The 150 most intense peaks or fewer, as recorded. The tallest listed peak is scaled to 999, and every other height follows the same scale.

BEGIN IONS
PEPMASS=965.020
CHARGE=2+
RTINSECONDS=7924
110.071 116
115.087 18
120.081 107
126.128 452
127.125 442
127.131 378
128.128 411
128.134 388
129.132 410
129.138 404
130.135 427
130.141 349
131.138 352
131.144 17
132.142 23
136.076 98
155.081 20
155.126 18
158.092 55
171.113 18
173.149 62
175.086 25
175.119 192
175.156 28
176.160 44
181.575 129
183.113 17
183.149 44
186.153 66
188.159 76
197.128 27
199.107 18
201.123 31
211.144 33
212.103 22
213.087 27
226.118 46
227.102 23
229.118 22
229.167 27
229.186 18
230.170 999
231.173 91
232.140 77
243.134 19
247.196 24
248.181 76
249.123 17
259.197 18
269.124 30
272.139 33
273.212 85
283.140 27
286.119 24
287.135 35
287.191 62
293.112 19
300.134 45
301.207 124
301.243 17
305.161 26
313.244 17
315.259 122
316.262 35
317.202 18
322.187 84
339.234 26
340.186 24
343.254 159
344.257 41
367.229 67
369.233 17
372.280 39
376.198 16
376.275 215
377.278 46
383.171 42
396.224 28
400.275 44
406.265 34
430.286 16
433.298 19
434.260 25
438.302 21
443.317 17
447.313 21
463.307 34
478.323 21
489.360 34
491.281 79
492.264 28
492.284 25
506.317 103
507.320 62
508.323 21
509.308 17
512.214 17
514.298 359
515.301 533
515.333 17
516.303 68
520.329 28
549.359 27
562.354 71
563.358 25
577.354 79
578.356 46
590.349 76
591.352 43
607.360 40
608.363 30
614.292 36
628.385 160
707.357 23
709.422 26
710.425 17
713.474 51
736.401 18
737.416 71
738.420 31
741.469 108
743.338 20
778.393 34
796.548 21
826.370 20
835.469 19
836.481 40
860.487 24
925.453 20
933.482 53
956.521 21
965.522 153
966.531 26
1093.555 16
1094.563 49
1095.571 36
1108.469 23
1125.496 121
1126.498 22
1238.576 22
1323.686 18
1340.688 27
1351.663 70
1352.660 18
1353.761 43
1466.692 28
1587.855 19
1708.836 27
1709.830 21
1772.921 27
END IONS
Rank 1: (tmt)-GFGVFVEEVESGSK(tmt) - 90%
Molecular formula: C82[13C]8H139N17[15N]2O27 | Theoretical neutral mass: 1928.0297 Da | Share of listed intensity explained: 54% | Bonds covered: 12 of 13 | From protein: Rap guanine nucleotide exchange factor (GEF) 6 (Rapgef6, Q5NCJ1) | Protein positions: 553-566 | Species: Mus musculus | Observed mass: 1928.025 Da
Ions assigned: 120.081 [F immonium]; 126.128 [reporter]; 127.125 [reporter]; 127.131 [reporter]; 128.128 [reporter]; 128.134 [reporter]; 129.132 [reporter]; 129.138 [reporter]; 130.135 [reporter]; 130.141 [reporter]; 131.138 [reporter]; 131.144 [reporter]; 132.142 [reporter+i]; 230.170 [intact tag]; 231.173 [intact tag+i]; 259.197 [a1]; 287.191 [b1]; 376.275 [y1]; 377.278 [y1+i]; 406.265 [a2]; 434.260 [b2]; 463.307 [y2]; 491.281 [b3]; 492.284 [b3+i]; 520.329 [y3]; 562.354 [a4]; 563.358 [a4+i]; 590.349 [b4]; 591.352 [b4+i]; 607.360 [y4]; 608.363 [y4+i]; 709.422 [a5]; 710.425 [a5+i]; 736.401 [y5]; 737.416 [b5]; 738.420 [b5+i]; 835.469 [y6]; 836.481 [b6]; 1093.555 [y8]; 1094.563 [b8]; 1095.571 [b8+i]

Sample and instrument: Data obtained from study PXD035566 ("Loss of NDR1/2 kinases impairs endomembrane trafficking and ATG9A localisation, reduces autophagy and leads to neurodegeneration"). The sample is from Mus musculus. The proteins were cleaved with trypsin. Mass spectrometer: Orbitrap Eclipse. Fragmentation method: HCD.